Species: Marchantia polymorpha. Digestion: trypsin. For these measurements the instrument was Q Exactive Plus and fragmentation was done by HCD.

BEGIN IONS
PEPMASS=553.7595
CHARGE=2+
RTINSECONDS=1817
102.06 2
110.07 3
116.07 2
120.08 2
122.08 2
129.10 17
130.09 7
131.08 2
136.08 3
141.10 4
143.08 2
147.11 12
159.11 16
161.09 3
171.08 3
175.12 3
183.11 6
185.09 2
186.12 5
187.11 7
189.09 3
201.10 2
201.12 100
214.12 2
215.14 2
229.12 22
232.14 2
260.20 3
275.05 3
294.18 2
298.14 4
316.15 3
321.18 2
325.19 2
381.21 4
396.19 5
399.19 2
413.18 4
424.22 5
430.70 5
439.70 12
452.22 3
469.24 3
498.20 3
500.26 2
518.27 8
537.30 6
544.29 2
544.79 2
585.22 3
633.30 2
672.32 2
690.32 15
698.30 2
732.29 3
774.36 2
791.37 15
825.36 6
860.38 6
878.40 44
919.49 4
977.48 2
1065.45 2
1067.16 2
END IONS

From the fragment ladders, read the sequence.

The 2+ precursor at m/z 553.7595 corresponds to a neutral mass of 1105.504 Da.

Here is the y series, read from the C-terminus and starting from water plus a proton (19.018):
y1 147.11: +128.09 = K
y2 294.18: +147.07 = F
y3 381.21: +87.03 = S
y4 518.27: +137.06 = H
y5 633.30: +115.03 = D
y6 690.32: +57.02 = G
y7 791.37: +101.05 = T
y8 878.40: +87.03 = S
Interval from the last y ion to the full peptide (MH+): 228.11 = tentatively D + L/I, or E + V, or M + P, order unknown

Starting from a proton (1.007), the b series reads from the N-terminus:
b2 229.12: +228.11 = tentatively D + L/I, or E + V, or M + P, order unknown
b3 316.15: +87.03 = S

Result: [228.11 Da]STGDHSFK, incomplete where a mass is shown.

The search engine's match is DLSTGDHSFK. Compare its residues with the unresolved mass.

The gap of 228.11 is DL, calculated 228.111.
The whole peptide comes to 1105.504 Da, against 1105.504 measured.

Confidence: 99%
Annotated peaks: 110.07: H immonium, 120.08: F immonium, 129.10: y1-H2O, 130.09: y1-NH3, 147.11: y1, 161.09: int ST-CO, 171.08: int ST-H2O, 189.09: int ST, 201.12: a2, 229.12: b2, 294.18: y2, 298.14: b3-H2O, 316.15: b3, 381.21: y3, 396.19: y7++, 399.19: b4-H2O, 430.70: y8-H2O++, 439.70: y8++, 500.26: y4-H2O, 518.27: y4, 633.30: y5, 690.32: y6, 791.37: y7, 860.38: y8-H2O, 878.40: y8